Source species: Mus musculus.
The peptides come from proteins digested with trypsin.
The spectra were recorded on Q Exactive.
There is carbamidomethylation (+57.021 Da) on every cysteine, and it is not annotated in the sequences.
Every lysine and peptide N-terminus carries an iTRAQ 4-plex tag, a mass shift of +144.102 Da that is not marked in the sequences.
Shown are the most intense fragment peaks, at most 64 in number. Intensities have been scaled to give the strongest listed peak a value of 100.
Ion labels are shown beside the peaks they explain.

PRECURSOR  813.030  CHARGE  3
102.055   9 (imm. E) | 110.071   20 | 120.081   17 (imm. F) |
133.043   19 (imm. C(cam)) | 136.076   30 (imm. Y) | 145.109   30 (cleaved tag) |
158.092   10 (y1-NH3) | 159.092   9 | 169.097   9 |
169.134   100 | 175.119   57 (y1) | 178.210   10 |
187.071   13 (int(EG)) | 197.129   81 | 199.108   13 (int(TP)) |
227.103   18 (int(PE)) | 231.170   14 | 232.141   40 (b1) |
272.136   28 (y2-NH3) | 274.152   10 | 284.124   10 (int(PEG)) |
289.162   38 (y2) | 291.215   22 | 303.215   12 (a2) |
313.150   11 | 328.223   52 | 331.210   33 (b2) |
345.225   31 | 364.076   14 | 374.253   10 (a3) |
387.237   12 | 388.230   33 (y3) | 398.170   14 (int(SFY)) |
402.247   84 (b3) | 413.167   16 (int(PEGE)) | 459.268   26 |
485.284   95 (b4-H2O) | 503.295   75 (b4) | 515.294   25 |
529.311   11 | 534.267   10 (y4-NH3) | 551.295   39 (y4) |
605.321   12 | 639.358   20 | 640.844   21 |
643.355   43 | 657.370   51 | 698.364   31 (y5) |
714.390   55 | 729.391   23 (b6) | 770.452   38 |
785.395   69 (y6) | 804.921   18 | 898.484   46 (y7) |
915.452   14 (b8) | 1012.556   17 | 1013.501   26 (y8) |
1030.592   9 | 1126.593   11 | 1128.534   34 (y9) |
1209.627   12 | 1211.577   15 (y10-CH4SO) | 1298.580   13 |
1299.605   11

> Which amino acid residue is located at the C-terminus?
Arginine, R.

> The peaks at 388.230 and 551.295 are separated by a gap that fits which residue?
The gap equals 163.065 and corresponds to tyrosine (Y), which has a residue mass of 163.063.

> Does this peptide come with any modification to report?
Yep: oxidation on M11.

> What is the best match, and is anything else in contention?
1. SVATPEGECSM[+15.9949]DDLSFYVNR - 0.99

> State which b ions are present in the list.
b1, b2, b3, b4, b6 and b8.

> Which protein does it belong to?
A-kinase anchor protein 4 (Akap4, Q60662), residues 204 to 223.

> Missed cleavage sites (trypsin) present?
None present.